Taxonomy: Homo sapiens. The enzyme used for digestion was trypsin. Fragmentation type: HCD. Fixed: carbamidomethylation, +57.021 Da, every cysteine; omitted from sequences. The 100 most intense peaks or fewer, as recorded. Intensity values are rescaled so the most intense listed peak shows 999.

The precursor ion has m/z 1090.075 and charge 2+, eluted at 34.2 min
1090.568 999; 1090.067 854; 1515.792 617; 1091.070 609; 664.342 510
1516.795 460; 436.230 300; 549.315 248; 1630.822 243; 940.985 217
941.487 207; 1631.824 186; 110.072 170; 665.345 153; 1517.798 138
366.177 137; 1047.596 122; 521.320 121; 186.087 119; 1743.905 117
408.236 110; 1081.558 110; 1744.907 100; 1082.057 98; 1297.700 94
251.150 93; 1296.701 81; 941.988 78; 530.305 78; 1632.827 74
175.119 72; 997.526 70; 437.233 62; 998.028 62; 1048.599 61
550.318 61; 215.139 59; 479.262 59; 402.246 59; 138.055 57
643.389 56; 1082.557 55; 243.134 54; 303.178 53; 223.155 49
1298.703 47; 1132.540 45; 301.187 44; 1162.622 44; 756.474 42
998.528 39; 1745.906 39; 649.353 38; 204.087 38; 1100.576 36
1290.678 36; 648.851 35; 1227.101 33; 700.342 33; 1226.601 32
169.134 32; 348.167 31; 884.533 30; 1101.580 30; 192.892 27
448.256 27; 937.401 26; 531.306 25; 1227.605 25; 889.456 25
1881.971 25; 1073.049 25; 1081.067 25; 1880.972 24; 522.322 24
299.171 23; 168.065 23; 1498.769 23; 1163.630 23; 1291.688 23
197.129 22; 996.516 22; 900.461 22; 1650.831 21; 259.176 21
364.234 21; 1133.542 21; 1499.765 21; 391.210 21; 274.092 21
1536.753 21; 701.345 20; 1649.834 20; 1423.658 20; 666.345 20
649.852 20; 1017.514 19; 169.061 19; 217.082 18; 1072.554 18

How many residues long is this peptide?
It contains 18 residues.

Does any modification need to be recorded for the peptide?
No, none.

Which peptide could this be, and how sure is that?
1. GQIHLDPQQDYQLLQVQR | 90%

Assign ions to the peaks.
175.119 is y1 | 303.178 is y2 | 402.246 is y3 | 530.305 is y4 | 643.389 is y5 | 756.474 is y6 | 884.533 is y7 | 1047.596 is y8 | 1162.622 is y9 | 1290.678 is y10 | 1515.792 is y12 | 1630.822 is y13 | 1743.905 is y14 | 1880.972 is y15 | 940.985 is y15^2 | 997.526 is y16^2 | 186.087 is b2 | 299.171 is b3 | 436.230 is b4 | 549.315 is b5 | 664.342 is b6 | 889.456 is b8 | 1017.514 is b9 | 1132.540 is b10 | 1423.658 is b12 | 1536.753 is b13 | 1649.834 is b14 | 1498.769 is y12-17 | 169.061 is b2-17 | 408.236 is a4 | 521.320 is a5 | 1081.067 is p-18^2 | 1081.558 is p-17^2 | 1090.067 is p^2 | 223.155 is internal IH-28 | 251.150 is internal IH | 364.234 is internal IHL | 366.177 is internal HLD | 479.262 is internal IHLD | 110.072 is immonium H | 437.233 is b4 iso1 | 522.322 is a5 iso1 | 531.306 is y4 iso1 | 550.318 is b5 iso1 | 665.345 is b6 iso1 | 666.345 is b6 iso2 | 941.487 is y15^2 iso1 | 941.988 is y15^2 iso2 | 998.028 is y16^2 iso1 | 998.528 is y16^2 iso2 | 1048.599 is y8 iso1 | 1082.057 is p-17^2 iso1 | 1082.557 is p-17^2 iso2 | 1090.568 is p^2 iso1 | 1091.070 is p^2 iso2 | 1133.542 is b10 iso1 | 1163.630 is y9 iso1 | 1291.688 is y10 iso1 | 1499.765 is y12-17 iso1 | 1516.795 is y12 iso1 | 1517.798 is y12 iso2 | 1631.824 is y13 iso1 | 1632.827 is y13 iso2 | 1650.831 is b14 iso1 | 1744.907 is y14 iso1 | 1745.906 is y14 iso2 | 1881.971 is y15 iso1

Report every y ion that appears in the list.
y1, y2, y3, y4, y5, y6, y7, y8, y9, y10, y12, y13, y14, y15 and y16.

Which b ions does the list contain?
b2, b3, b4, b5, b6, b8, b9, b10, b12, b13 and b14.

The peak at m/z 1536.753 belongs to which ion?
m/z 1536.753 is identified as b13, representing the first 13 residues (GQIHLDPQQDYQL), charge 1+.